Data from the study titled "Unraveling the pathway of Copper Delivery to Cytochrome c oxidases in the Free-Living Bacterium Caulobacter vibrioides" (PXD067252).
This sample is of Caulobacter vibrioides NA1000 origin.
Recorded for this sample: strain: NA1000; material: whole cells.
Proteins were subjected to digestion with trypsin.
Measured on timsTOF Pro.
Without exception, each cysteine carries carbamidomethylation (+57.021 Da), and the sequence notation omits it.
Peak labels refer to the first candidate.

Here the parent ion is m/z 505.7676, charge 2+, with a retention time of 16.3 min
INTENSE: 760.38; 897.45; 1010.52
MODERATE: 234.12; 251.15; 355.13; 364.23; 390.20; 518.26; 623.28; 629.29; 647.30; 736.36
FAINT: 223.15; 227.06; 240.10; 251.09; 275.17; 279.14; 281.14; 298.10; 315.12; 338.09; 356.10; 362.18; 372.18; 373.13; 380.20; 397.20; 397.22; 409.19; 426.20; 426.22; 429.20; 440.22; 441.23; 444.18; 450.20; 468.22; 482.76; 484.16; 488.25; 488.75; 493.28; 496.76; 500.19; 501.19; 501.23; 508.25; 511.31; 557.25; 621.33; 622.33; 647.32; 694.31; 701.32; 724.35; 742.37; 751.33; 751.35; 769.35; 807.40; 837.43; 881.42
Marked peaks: {"275.17": "y3+ +AGK", "390.20": "y4+ +D", "518.26": "y5+ +Q", "647.30": "y6+ +E", "760.38": "y7+ +L", "897.45": "y8+ +H", "251.15": "b2+ +LH", "364.23": "b3+ +L", "493.28": "b4+ +E", "621.33": "b5+ +Q", "736.36": "b6+ +D", "807.40": "b7+ +A", "372.18": "y4-H2O+", "501.23": "y5-NH3+", "629.29": "y6-H2O+", "742.37": "y7-H2O+", "440.22": "y8-H2O++", "223.15": "a2+", "496.76": "parent-H2O++", "1010.52": "parent+", "373.13": "internal EQD", "508.25": "internal HLEQ"}
Assignment: LHLEQDAGK, very strong, 99%
Mods: none; Molecular formula: C43H71N13O15; Precursor error: +1.4 ppm; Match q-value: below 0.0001; Protein match: Aspartyl/glutamyl-tRNA(Asn/Gln) amidotransferase subunit B (gatB, Q9A5L1); Location: 134-142; Protein's organism: Caulobacter vibrioides; Observed mass: 1009.521 Da; Order taken from the database: G8-K9